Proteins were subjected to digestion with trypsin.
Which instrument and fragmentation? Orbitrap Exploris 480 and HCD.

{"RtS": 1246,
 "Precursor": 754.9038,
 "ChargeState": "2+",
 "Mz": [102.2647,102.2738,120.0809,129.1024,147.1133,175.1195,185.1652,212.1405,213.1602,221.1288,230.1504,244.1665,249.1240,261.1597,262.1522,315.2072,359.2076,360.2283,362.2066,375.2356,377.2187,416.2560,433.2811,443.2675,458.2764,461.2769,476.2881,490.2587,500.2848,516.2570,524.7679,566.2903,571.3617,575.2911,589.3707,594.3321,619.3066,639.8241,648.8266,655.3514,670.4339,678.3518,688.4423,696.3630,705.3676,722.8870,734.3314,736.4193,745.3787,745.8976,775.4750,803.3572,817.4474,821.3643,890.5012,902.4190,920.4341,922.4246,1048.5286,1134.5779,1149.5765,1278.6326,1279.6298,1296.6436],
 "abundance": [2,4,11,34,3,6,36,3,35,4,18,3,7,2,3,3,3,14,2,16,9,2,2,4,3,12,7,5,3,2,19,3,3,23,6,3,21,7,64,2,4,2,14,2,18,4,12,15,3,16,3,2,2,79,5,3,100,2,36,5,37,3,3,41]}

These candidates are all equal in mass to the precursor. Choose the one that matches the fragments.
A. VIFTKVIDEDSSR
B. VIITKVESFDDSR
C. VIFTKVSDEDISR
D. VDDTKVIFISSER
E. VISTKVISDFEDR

C - VIFTKVSDEDISR.

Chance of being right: 99%
Assignments:
920.4341 → y8
821.3643 → y7
648.8266 → y11^2
1296.6436 → y11
1149.5765 → y10
1048.5286 → y9
185.1652 → a2
213.1602 → b2
575.2911 → y10^2
619.3066 → y5
524.7679 → y9^2
230.1504 → internal TK
705.3676 → y12^2
745.8976 → precursor-H2O^2
375.2356 → y3
360.2283 → b3
688.4423 → b6
734.3314 → y6
461.2769 → b4
120.0809 → imm(F)
377.2187 → internal FTK
639.8241 → y11-H2O^2
249.1240 → internal FT
476.2881 → internal FTKV
175.1195 → y1
589.3707 → b5
490.2587 → y4
890.5012 → b8
1134.5779 → b10
221.1288 → internal FT-CO
670.4339 → b6-H2O
443.2675 → b4-H2O
359.2076 → internal FTK-H2O
571.3617 → b5-H2O
262.1522 → y2
902.4190 → y8-H2O
1279.6298 → y11-NH3
1278.6326 → y11-H2O
775.4750 → b7
566.2903 → y10-H2O^2
212.1405 → internal TK-H2O
362.2066 → internal IFT
803.3572 → y7-H2O
696.3630 → y12-H2O^2
261.1597 → internal IF
516.2570 → y9-NH3^2
433.2811 → a4